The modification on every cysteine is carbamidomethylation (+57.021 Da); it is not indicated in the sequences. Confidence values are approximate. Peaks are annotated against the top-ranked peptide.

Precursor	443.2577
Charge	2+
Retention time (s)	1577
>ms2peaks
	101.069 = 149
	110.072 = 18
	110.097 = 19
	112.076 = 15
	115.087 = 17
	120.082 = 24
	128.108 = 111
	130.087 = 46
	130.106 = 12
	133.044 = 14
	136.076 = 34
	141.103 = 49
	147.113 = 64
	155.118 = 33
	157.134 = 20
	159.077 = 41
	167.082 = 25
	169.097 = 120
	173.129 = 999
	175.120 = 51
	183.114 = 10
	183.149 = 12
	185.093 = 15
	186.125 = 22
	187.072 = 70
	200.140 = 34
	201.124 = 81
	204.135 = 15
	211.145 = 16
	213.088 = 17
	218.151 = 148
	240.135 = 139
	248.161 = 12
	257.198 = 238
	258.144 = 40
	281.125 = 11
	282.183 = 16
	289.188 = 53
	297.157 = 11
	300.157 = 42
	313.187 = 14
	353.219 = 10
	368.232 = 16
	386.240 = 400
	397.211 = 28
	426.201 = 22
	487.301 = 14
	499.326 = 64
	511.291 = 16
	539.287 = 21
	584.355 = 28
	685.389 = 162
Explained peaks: 147.113 y1, 218.151 y2, 289.188 y3, 386.240 y4, 499.326 y5, 685.389 y7, 201.124 b2, 258.144 b3, 130.087 y1-NH3, 200.140 y2-H2O, 368.232 y4-H2O, 183.114 b2-H2O, 240.135 b3-H2O, 173.129 a2, 141.103 int PA-CO, 159.077 int GE-CO, 169.097 int PA, 183.149 int LP-CO, 187.072 int GE, 211.145 int LP, 282.183 int LPA, 300.157 int GEL, 353.219 int LPAA, 397.211 int GELP
Candidate: TVGELPAAK (confidence 99%)
Precursor error: +4.6 ppm; Intensity explained: 73%; Bonds covered: 7 of 8; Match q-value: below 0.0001; Protein match: Aspartyl/glutamyl-tRNA(Asn/Gln) amidotransferase subunit B (gatB, A0AA87TEE4); Location: 307-315; Precursor neutral mass: 884.501 Da; Residues the ladder does not order: T1-V2

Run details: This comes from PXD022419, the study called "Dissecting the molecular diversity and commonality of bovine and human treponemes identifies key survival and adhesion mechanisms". Conditions of this sample: material: cell pellet. For digestion, trypsin was used. Spectra were acquired on Q Exactive.